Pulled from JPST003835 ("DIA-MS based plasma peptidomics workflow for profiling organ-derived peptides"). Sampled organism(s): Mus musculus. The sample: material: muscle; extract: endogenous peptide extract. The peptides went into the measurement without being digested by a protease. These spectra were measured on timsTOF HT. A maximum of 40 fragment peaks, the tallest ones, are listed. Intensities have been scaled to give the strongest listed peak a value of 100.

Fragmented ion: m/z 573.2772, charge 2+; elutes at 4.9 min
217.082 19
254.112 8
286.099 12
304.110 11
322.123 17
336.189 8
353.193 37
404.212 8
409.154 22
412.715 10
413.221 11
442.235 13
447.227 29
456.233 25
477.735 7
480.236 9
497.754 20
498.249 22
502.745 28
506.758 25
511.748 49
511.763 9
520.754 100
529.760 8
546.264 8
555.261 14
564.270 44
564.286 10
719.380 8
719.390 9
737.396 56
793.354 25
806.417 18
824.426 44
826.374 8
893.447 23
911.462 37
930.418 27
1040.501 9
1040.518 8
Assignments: 322.123 is y3 | 409.154 is y4 | 793.354 is y8 | 930.418 is y9 | 529.760 is y10 2+ | 353.193 is b3 | 737.396 is b7 | 824.426 is b8 | 412.715 is b8 2+ | 911.462 is b9 | 456.233 is b9 2+ | 1040.501 is b10 | 520.754 is b10 2+ | 217.082 is y2-H2O | 304.110 is y3-H2O | 719.380 is b7-H2O | 806.417 is b8-H2O | 893.447 is b9-H2O | 447.227 is b9-H2O 2+ | 511.748 is b10-H2O 2+ | 564.270 is precursor-H2O 2+
First choice: SKHPSSISSES (confident)
Molecular formula: C46H76N14O20; Calculated monoisotopic mass: 1144.5360 Da; Precursor error: +3.3 ppm; Bonds covered: 7 of 10; Measured neutral mass: 1144.540 Da; Residues whose order the peaks leave open: P4-I7